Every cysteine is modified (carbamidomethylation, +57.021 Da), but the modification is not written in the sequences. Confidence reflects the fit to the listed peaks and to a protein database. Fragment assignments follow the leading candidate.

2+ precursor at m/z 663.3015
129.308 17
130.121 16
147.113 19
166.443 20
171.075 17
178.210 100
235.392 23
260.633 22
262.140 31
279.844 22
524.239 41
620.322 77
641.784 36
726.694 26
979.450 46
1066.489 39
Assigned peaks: y1 (147.113); y2 (262.140); y4 (524.239); y9 (979.450); y10 (1066.489)
Ranked matches: {"ASTSGNANVFDDK": "90%"}
PTMs: none | Molecular formula: C54H84N16O23 | Error: -0.8 ppm | Residues whose order the peaks leave open: A1-T3, G5-V9, F10-D11

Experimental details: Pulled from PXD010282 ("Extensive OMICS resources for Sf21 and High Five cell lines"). Species listed for the study: Spodoptera frugiperda and Trichoplusia ni. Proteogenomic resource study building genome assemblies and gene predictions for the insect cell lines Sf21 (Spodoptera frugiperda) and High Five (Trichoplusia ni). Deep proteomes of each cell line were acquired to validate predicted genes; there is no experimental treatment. Recorded for this sample: strain: High Five; material: cells; extract: tryptic peptides, high pH reversed-phase prefractionated; method: MaxQuant Andromeda peak list, HCD FTMS. Protease: trypsin. Multiply charged fragments may be listed at their singly charged m/z, since the data were charge-deconvoluted.